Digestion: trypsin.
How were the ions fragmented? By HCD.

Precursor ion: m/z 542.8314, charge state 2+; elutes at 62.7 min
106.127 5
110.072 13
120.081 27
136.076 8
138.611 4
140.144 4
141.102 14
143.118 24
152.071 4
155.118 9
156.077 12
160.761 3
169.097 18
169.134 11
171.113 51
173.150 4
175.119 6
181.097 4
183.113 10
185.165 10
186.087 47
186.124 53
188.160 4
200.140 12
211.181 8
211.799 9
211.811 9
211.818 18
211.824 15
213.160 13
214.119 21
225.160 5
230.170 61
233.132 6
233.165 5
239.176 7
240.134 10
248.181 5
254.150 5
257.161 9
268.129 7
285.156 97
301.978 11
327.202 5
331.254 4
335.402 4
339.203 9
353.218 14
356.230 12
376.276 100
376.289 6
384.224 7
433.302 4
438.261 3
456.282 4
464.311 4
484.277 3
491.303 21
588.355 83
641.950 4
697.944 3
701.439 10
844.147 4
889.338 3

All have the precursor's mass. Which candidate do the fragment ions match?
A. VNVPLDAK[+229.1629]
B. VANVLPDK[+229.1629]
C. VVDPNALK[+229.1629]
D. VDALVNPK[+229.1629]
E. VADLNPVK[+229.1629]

B - VANVLPDK[+229.1629].

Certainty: high, 99%
Explained peaks: [(143.118, "a2"), (171.113, "b2"), (185.165, "VL-CO internal"), (186.087, "AN internal"), (186.124, "NV-CO internal"), (213.160, "VL internal"), (214.119, "NV internal"), (230.170, "intact tag"), (257.161, "a3"), (268.129, "b3-NH3"), (285.156, "b3"), (327.202, "NVL internal"), (356.230, "a4"), (376.276, "y1"), (384.224, "b4"), (491.303, "y2"), (588.355, "y3"), (701.439, "y4")]